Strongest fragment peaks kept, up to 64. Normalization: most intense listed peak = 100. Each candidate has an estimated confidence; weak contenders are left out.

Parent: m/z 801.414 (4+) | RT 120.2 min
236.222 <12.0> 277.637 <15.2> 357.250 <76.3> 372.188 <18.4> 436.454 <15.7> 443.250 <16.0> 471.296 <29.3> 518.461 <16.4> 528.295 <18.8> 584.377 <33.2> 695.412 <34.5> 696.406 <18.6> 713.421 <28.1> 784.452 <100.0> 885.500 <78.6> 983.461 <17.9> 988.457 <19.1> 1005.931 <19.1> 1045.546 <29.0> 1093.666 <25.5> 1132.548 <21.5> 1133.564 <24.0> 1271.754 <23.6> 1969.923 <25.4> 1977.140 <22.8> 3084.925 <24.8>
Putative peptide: EKNPLLYLTGIQTDQAGDISC(cam)TAEINPLK 0.90
Mods: carbamidomethylation on C21
Monoisotopic mass: 3201.6227 Da
Intensity explained: 66%
Bonds covered: 10 of 28
Species: Mus musculus
Precursor neutral mass: 3201.627 Da
Annotated peaks:
357.250: y3
372.188: b3
443.250: y8 2+
471.296: y4
528.295: b9-NH3 2+
584.377: y5
695.412: b6
696.406: y6-NH3
713.421: y6
784.452: y7
885.500: y8
1045.546: y9
1132.548: y10

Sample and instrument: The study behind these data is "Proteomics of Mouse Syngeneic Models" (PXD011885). Organism of origin: Mus musculus. Digestion of the proteins employed trypsin. Instrument and fragmentation method: Q Exactive, HCD.